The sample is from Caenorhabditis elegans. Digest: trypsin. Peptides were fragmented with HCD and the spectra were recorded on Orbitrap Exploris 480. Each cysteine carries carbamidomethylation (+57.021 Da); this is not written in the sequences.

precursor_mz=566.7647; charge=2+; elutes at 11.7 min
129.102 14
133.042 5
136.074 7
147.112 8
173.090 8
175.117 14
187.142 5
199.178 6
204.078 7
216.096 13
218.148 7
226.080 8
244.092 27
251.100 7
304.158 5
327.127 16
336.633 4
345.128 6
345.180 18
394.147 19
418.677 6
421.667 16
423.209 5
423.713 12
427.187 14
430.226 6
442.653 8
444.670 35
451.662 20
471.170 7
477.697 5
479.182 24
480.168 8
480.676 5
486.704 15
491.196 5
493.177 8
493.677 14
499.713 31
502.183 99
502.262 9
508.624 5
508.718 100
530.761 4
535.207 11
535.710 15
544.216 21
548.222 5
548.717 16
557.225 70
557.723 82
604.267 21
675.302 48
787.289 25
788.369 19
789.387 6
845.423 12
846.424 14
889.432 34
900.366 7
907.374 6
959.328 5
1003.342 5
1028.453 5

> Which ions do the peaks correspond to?
675.302 is y6 | 889.432 is y8 | 244.092 is b2 | 604.267 is y5 | 327.127 is b3-H2O | 175.117 is y1 | 216.096 is a2 | 226.080 is b2-H2O | 304.158 is y2

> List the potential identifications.
  NETIAGNEER - 98%

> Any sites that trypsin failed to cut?
None.

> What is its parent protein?
Kinesin-like protein klp-19 (klp-19, O45935), residues 796 to 805.

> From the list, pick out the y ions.
y1, y2, y5, y6 and y8.

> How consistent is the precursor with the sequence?
Computed m/z 566.7651, giving -0.7 ppm error.